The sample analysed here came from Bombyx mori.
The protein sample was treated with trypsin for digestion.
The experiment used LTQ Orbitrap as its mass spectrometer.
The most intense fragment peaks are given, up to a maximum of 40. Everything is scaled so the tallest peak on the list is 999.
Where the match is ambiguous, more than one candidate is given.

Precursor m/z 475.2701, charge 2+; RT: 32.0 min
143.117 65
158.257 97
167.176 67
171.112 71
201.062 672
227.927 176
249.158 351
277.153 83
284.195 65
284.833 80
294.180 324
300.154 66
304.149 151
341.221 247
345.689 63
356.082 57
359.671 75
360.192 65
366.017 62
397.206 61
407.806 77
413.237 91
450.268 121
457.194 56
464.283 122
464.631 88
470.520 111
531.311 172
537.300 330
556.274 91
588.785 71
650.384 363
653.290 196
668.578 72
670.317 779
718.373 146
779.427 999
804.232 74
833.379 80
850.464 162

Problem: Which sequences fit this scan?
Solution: VAELSGVFK (high)

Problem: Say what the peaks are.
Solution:
- a2, 143.12
- b2, 171.11
- y2-NH3, 277.15
- y2, 294.18
- b3, 300.15
- b4, 413.24
- y4, 450.27
- y5, 537.30
- y6, 650.38
- y7, 779.43
- y8, 850.46

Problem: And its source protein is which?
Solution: Vitellogenin domain-containing protein (101743290, A0A8R2M810), residues 1125 to 1133.

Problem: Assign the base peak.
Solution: The peak at m/z 779.427 is assigned to y7, which represents the last 7 residues (ELSGVFK), charge 1+.